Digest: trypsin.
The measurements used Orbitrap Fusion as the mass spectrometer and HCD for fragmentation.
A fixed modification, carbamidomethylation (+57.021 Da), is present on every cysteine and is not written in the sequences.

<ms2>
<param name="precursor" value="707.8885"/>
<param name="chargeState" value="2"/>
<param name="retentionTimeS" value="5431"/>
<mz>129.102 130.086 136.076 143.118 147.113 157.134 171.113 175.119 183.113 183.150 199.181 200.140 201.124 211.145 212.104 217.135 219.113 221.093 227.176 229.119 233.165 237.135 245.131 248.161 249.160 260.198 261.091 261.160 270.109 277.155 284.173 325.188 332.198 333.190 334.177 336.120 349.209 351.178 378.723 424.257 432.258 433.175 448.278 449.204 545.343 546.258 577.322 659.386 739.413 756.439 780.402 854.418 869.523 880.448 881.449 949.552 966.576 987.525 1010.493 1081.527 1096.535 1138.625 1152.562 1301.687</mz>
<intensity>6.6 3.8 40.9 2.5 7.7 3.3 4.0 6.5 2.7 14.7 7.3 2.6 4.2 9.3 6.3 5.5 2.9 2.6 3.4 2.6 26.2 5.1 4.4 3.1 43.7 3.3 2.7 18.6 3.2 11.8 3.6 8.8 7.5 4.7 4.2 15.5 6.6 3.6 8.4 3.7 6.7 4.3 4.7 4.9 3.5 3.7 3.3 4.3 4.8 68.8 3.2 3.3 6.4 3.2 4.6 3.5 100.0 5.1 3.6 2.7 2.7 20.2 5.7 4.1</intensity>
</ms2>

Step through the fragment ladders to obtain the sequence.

Charge 2+ and m/z 707.8885 put the neutral mass of the precursor at 1413.762 Da.

Beginning at water plus a proton (19.018), read the y ions from the C-terminus:
y1 175.119: +156.101 = R
y3 333.190: +158.071 = possibly A + S, or G + T
y4 432.258: +99.068 = V
y5 545.343: +113.085 = L/I
y6 659.386: +114.043 = N
y7 756.439: +97.053 = P
y8 869.523: +113.084 = L/I
y9 966.576: +97.053 = P
y11 1138.625: +172.049 = possibly D + G
y12 1301.687: +163.062 = Y
Delta mass, final y ion to intact peptide (MH+): 113.08 = L/I

Here is the b series, read from the N-terminus and starting from a proton (1.007):
b2 277.155: +276.148 = possibly L/I + Y
b3 334.177: +57.022 = G
b4 449.204: +115.027 = D
b5 546.258: +97.054 = P

Reading, N- to C-terminus: LYGDPLPNLV<158.071>R (unresolved stretches are given as masses). Mass does not tell L from I, so L stands for either.

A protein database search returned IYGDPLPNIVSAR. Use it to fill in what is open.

The gap of 158.071 is SA, calculated 158.069.
Its calculated mass is 1413.762 Da, and the precursor gives 1413.762.

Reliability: confident, 99%
Explained peaks:
966.576,y9
756.439,y7
249.160,a2
136.076,imm Y
1138.625,y11
336.120,int YGD
183.150,int PL-28
277.155,b2
211.145,int PL
325.188,int LPN
378.723,y7^2
432.258,y4
175.119,y1
869.523,y8
212.104,int PN
449.204,b4
739.413,y7-17
333.190,y3
659.386,y6
433.175,int YGDP
334.177,b3
1301.687,y12
546.258,b5
424.257,int PNIV
949.552,y9-17
545.343,y5
270.109,int GDP
221.093,int YG
Another precursor seems to contribute: LFAAETAMEVTTK [z=2] - y1 147.113, y2 248.161, b2 261.160, b3 332.198, y3 349.209, y4 448.278, y5 577.322, y8 880.448